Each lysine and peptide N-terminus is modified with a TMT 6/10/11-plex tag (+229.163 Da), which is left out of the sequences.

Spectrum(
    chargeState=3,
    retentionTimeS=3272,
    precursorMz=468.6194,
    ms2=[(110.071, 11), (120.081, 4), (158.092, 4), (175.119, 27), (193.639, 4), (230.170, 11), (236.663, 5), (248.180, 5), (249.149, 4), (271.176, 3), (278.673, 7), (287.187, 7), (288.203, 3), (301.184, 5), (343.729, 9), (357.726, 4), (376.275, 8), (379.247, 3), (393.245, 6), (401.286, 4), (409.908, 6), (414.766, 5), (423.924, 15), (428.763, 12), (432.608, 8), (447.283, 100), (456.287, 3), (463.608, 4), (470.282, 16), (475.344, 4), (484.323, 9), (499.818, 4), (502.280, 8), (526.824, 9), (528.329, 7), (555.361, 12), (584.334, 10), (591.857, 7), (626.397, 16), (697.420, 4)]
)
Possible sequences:
  RNTLAAM(+15.99)LIR (prob. 0.99)
PTMs: oxidation on M7; Chemical formula: C57[13C]4H111N18[15N]O16S; Calculated mass: 1402.8281 Da; Cleavages seen: 8 of 9; Protein: Bifunctional ligase/repressor BirA (birA, P06709); Taxon: Escherichia coli; Order not fixed by the main ion series: N2-T3
Marked peaks:
175.119 y1 +R
288.203 y2 +I
401.286 y3 +L
193.639 b1++ +R
301.184 b3++ +NT
357.726 b4++ +L
393.245 b5++ +A
428.763 b6++ +A
502.280 b7++ +M(+15.99)
158.092 y1-NH3
271.176 y2-NH3
484.323 y4-CH4SO
555.361 y5-CH4SO
626.397 y6-CH4SO
584.334 b3-NH3
697.420 b4-NH3
447.283 prec-CH4SO+++
230.170 cleaved tag

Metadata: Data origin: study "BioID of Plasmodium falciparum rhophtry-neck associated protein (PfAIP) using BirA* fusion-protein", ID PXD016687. Taxonomy: Plasmodium falciparum. The sample: material: schizont-infected erythrocytes; genotype: PfAIP-2xFKBP-GFP with mCherry-FRB-BirA* ligase; extract: streptavidin enrichment of biotinylated proteins; method: TMT labelling, nanoLC-MS/MS Q Exactive Plus, positive DDA; mixed samples: rapalog-treated and untreated. Cleaved with trypsin.